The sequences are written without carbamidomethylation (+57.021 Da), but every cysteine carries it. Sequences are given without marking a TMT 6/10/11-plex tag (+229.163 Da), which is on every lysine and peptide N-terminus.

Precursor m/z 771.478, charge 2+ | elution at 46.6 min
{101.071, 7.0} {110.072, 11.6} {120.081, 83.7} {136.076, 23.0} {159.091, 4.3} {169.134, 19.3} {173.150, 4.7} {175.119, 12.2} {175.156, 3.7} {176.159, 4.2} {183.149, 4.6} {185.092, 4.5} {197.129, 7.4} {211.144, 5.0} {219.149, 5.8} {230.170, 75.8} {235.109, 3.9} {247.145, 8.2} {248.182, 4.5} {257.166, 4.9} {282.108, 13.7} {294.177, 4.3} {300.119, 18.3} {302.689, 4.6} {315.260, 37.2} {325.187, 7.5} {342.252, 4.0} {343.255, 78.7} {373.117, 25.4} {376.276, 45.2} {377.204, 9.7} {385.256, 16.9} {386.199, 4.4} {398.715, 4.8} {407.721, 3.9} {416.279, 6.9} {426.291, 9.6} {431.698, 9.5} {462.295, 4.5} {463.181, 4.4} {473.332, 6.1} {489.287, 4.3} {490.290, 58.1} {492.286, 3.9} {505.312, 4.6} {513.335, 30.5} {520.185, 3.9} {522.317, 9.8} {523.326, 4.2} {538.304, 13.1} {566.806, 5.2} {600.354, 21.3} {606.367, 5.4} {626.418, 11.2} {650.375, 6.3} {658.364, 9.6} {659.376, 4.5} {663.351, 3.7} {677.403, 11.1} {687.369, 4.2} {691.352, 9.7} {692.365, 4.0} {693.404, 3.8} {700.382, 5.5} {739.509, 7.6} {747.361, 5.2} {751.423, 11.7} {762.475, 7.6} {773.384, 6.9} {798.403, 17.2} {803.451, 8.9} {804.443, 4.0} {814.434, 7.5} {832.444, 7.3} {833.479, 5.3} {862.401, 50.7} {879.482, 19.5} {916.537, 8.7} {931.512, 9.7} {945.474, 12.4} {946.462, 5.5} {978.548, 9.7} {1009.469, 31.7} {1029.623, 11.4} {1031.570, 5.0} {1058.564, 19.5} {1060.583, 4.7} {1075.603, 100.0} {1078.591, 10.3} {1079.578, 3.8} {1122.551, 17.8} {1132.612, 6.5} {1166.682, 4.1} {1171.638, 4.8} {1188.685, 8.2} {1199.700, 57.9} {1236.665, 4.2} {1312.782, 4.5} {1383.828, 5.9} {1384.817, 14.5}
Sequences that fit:
* LPSFELLHK [0.98]
Matched intensity: 37%
Backbone bonds with an ion: 5 of 8
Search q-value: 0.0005
Observed mass: 1540.941 Da
Order not fixed by the main ion series: P2-E5
Peak assignments:
110.072: imm(H)
120.081: imm(F)
230.170: tag ion
315.260: a1
343.255: b1
376.276: y1
513.335: y2
600.354: y8 2+
626.418: y3
687.369: PSFELL internal
739.509: y4
762.475: prec-H2O 2+
803.451: b5
916.537: b6
1029.623: b7
1166.682: b8
1199.700: y8
Probably co-isolated: M[Oxidation]IPCDFLIPVQTQHPIR, charge 3, m/z 770.75; its peaks: y1 175.119, y3 385.256, b2 490.290, y4 522.317, y5 650.375, y6 751.423, b5 862.401, y7 879.482, y8 978.548, b6 1009.469, y9 1075.603, b7 1122.551, y10 1188.685

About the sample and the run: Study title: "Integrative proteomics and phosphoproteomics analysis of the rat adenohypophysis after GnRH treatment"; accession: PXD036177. The sample was taken from Rattus norvegicus. Experimental condition: material: adenohypophysis; multiplexed conditions: negative control and GnRH (gonadorelin) treated. Protease used: trypsin. Acquired on Q Exactive HF with HCD.